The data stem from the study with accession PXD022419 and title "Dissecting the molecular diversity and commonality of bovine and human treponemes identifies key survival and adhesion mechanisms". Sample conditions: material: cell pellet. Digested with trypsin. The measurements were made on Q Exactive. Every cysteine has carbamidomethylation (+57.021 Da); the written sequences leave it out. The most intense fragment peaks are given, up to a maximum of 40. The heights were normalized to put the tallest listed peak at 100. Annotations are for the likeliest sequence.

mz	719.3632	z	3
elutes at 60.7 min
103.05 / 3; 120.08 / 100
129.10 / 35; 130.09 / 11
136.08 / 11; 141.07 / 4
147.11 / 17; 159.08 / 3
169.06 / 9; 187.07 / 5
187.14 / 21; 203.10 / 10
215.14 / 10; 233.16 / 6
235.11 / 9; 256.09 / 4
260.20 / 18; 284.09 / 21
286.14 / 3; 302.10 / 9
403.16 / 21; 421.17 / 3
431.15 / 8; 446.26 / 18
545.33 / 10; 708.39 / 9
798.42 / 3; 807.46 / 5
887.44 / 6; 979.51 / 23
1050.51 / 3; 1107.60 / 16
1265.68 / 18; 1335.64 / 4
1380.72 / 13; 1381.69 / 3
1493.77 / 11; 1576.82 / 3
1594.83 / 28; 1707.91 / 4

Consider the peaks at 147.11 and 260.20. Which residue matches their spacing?
It works out to 113.09, which fits leucine or isoleucine (L/I) (residue mass 113.08).

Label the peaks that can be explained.
147.11  y1 +K
260.20  y2 +L
446.26  y4 +GE
545.33  y5 +V
708.39  y6 +Y
807.46  y7 +V
979.51  y9 +GD
1107.60  y10 +K
1265.68  y12 +GT
1493.77  y14 +LD
1594.83  y15 +T
1707.91  y16 +I
187.07  b2 +EG
302.10  b3 +D
129.10  y1-H2O
130.09  y1-NH3
1576.82  y15-H2O
169.06  b2-H2O
284.09  b3-H2O
431.15  b4-H2O
159.08  a2
187.14  int. IT-CO
215.14  int. IT
286.14  int. LDG
120.08  immonium F
136.08  immonium Y

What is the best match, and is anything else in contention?
EGDFITLDGTKGDVYVGELK
ID confidence: high